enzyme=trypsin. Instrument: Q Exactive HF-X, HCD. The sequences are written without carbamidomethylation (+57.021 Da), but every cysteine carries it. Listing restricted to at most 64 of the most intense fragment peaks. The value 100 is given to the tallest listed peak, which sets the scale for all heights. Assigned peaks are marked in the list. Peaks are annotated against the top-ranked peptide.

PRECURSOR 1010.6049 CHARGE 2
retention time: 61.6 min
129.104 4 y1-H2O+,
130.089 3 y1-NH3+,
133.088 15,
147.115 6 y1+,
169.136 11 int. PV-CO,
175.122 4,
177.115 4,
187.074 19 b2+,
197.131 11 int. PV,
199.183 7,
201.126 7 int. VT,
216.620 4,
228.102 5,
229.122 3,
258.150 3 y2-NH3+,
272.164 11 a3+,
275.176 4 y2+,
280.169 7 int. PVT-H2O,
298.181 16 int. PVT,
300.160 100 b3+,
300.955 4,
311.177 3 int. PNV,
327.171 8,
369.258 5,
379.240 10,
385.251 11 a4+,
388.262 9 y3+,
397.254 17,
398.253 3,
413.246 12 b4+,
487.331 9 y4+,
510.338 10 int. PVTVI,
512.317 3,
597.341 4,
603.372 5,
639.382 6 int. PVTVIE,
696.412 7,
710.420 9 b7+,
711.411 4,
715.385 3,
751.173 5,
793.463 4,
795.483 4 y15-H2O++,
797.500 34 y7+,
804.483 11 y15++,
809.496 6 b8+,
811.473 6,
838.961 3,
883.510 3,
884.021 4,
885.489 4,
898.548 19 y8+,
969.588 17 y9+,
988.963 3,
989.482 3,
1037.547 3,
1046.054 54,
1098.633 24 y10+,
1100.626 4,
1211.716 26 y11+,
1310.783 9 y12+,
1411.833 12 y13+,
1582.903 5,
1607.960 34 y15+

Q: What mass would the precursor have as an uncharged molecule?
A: 2019.195 Da; that is (m/z − 1.00728) times 2.

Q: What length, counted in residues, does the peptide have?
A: A total of 19 residues.

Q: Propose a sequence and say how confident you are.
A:
1. GELIPVTVIEATPNVVLQK (prob. 99%)

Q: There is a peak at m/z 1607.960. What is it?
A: The peak at m/z 1607.960 is the ion y15+, which here means the last 15 residues (PVTVIEATPNVVLQK), charge 1+.

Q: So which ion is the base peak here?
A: m/z 300.160 represents b3+, namely the first 3 residues (GEL), charge 1+.